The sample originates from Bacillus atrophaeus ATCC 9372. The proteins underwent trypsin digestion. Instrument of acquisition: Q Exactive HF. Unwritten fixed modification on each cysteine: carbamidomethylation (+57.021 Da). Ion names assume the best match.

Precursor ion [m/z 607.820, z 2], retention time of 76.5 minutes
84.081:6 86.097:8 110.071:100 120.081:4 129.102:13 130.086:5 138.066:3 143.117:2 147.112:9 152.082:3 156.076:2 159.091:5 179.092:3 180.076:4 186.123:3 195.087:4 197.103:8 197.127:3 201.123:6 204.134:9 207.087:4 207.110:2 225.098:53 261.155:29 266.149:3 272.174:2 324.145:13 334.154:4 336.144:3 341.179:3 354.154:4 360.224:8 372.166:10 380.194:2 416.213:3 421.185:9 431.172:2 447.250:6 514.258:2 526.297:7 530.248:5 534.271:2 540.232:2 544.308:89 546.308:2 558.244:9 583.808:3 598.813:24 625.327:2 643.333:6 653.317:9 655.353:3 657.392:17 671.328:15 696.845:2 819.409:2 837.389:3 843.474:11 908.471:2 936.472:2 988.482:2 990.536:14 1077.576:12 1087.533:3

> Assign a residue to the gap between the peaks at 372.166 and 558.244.
They sit 186.078 apart, and that matches tryptophan (W) (residue mass 186.079).

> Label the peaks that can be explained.
imm(K-NH3) 84.081, imm(L/I) 86.097, imm(H) 110.071, imm(F) 120.081, y1-H2O+ 129.102, y1-NH3+ 130.086, y1+ 147.112, imm(W) 159.091, y2-H2O+ 186.123, a2+ 197.103, y2+ 204.134, b2-H2O+ 207.087, b2+ 225.098, y3+ 261.155, internal-FW 334.154, internal-PSVG 341.179, b3-H2O+ 354.154, y4+ 360.224, b3+ 372.166, internal-SFW 421.185, y5+ 447.250, y6-H2O+ 526.297, a4+ 530.248, internal-SFWI 534.271, b4-H2O+ 540.232, y6+ 544.308, b4+ 558.244, prec-H2O++ 598.813, a5+ 643.333, b5-H2O+ 653.317, y7+ 657.392, b5+ 671.328, y8+ 843.474, b8-H2O+ 936.472, y9+ 990.536, y10+ 1077.576

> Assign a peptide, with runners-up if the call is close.
HSFWIPSVGGK
Confidence in the match: 0.99

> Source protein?
Cytochrome c oxidase subunit 2 (BATR1942_05220, A0ABM5LVZ4), residues 176 to 186.

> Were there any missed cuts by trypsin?
Zero missed sites.

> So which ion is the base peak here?
Peak at m/z 110.071, assigned imm(H): the immonium ion of histidine.

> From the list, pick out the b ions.
b2, b3, b4 and b5.